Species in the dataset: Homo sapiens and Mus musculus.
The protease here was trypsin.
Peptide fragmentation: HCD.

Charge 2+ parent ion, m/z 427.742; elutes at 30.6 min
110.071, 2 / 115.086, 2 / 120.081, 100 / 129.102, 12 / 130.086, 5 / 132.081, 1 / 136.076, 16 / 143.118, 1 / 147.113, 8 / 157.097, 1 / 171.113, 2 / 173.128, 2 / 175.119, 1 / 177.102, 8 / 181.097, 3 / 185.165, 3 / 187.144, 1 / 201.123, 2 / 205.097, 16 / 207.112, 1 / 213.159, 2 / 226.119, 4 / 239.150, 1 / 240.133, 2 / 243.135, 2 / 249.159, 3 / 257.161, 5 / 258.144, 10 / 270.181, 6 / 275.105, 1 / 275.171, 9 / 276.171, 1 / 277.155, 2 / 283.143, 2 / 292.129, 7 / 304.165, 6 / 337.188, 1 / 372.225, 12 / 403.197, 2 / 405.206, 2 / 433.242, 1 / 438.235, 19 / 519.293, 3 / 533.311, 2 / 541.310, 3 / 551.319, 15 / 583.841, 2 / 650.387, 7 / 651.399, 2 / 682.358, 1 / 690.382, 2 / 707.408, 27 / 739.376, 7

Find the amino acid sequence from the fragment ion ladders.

The uncharged mass of the precursor at m/z 427.742 (2+) is 853.469 Da.

y series, C-terminal residue first, counted from water plus a proton (19.018):
y1 147.113: +128.095 = K
y2 275.171: +128.058 = Q
y3 438.235: +163.064 = Y
y4 551.319: +113.084 = L/I
y5 650.387: +99.068 = V
y6 707.408: +57.021 = G
Spacing between the final y ion and MH+: 147.07 = F

Start at 1.007 (a proton) and follow the b series from the N-terminus:
b2 205.097: +204.090 = a gap that may be F + G (this step gives no order)
b3 304.165: +99.068 = V

The matched peptide reads FGVIYQK and has a calculated mass of 853.470 Da. The masses do not tell L from I, so that choice is not read from the ladders.

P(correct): 99%
What each peak is: {"immonium F": 120.081, "y6": 707.408, "y3": 438.235, "b2": 205.097, "immonium Y": 136.076, "y4": 551.319, "y1-18": 129.102, "y2-17": 258.144, "y2": 275.171, "y1": 147.113, "a2": 177.102, "internal YQ": 292.129, "y5": 650.387, "b3": 304.165, "internal GVI": 270.181, "y2-18": 257.161, "y1-17": 130.086, "internal VI-28": 185.165, "internal IY-28": 249.159, "internal IY": 277.155, "internal VI": 213.159, "y6-17": 690.382, "y4-18": 533.311, "internal GVIY": 433.242, "internal GV": 157.097, "a3": 276.171}
Probably mixed in: LGYFPQK, 2+, precursor 426.73. Ions: b2 171.113, y3 372.225, y4 519.293, y5 682.358, y6 739.376